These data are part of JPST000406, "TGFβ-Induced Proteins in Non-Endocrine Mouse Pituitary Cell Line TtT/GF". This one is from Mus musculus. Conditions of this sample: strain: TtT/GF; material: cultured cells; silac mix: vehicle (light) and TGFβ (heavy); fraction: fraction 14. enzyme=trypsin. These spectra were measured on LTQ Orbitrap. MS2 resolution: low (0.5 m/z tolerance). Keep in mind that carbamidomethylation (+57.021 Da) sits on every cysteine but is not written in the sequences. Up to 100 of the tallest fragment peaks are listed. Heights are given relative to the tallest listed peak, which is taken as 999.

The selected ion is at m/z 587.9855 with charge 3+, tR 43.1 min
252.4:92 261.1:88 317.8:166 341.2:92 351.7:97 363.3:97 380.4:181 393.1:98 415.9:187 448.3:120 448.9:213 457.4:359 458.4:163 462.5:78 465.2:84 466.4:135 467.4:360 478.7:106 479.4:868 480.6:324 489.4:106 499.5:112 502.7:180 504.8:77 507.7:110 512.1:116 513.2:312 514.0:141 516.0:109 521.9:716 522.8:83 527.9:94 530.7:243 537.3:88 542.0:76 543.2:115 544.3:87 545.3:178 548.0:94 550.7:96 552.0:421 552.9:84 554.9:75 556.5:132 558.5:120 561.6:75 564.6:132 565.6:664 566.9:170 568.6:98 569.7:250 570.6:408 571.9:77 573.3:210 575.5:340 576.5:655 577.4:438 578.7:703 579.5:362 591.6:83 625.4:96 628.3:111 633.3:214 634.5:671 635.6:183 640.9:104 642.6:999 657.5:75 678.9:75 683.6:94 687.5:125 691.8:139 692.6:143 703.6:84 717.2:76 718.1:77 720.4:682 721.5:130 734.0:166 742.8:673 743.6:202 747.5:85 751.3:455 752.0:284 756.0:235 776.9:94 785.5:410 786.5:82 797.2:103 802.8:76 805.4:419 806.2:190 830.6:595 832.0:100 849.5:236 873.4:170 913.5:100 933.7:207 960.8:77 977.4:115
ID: FLQHMQQEQIVQVK[Label:13C(6)]
Confidence: high
Next best: none
Chemical formula: C72[13C]6H126N22O22S; Share of listed intensity explained: 30%; Backbone bonds with an ion: 10 of 13; From protein: Eukaryotic translation initiation factor 2D (Eif2d, Q61211); Taxon: Mus musculus; Neutral mass: 1760.935 Da; Residues whose order the peaks leave open: F1-L2, H4-M5, Q9-I10
Interpreted peaks: 252.4 [y2] | 380.4 [y3] | 479.4 [y4] | 720.4 [y6] | 849.5 [y7] | 489.4 [y8(2+)] | 687.5 [y11(2+)] | 751.3 [y12(2+)] | 657.5 [b5] | 785.5 [b6] | 913.5 [b7] | 457.4 [b7(2+)] | 521.9 [b8(2+)] | 642.6 [b10(2+)] | 756.0 [b12(2+)] | 805.4 [b13(2+)] | 480.6 [y4 iso1] | 721.5 [y6 iso1] | 786.5 [b6 iso1]